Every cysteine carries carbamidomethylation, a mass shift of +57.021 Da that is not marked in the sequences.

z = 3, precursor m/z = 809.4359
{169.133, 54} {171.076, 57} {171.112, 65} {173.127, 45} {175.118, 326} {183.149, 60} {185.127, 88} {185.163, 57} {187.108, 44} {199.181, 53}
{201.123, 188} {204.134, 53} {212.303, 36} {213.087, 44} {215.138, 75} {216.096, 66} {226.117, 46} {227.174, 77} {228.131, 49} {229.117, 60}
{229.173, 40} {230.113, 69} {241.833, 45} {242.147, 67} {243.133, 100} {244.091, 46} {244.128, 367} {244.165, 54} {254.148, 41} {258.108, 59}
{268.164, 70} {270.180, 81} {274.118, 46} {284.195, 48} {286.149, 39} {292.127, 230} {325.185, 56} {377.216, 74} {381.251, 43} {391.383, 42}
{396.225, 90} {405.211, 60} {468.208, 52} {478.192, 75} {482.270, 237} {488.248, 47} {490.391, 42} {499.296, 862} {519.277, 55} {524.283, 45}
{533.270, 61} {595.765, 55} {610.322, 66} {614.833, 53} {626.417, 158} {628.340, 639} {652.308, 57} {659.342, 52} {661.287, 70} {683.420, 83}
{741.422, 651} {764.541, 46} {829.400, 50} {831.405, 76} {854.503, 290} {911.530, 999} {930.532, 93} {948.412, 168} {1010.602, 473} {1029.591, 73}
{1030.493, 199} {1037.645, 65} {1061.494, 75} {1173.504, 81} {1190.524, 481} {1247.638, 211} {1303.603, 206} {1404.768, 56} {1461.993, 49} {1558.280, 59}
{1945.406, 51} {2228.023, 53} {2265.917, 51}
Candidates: {"AGYIQEDNGLELLVGILEPVQR": "99%"}
Mods: none
Chemical formula: C108H176N28O35
Bond coverage: 14 of 21
Protein: PAS domain-containing protein (PTTT1_LOCUS31303, A0A8J9X6F4)
Location: 168-189
Species: Phaeodactylum tricornutum
Neutral mass: 2425.286 Da
What each peak is:
- 911.530: y8
- 499.296: y4
- 741.422: y6
- 628.340: y5
- 1190.524: b11
- 1010.602: y9
- 175.118: y1
- 854.503: y7
- 482.270: y4-17
- 292.127: b3
- 1303.603: b12
- 948.412: b9
- 243.133: internal LE
- 270.180: internal LVG
- 1173.504: b11-17
- 227.174: internal LL
- 1061.494: b10
- 215.138: internal LE-28
- 377.216: a4
- 230.113: internal QE-28
- 242.147: internal IQ
- 610.322: y5-18
- 171.112: internal GL
- 533.270: b5
- 405.211: b4
- 258.108: internal QE
- 325.185: internal PVQ
- 199.181: internal LL-28
- 228.131: internal VQ
- 284.195: internal GIL
- 274.118: b3-18
- 286.149: y2-17

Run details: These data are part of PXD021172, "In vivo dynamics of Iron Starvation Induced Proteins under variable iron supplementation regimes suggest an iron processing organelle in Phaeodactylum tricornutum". The analysed material came from Phaeodactylum tricornutum. Sample conditions: material: cells. Proteolysis was carried out with trypsin. The measurements were made on Q Exactive Plus.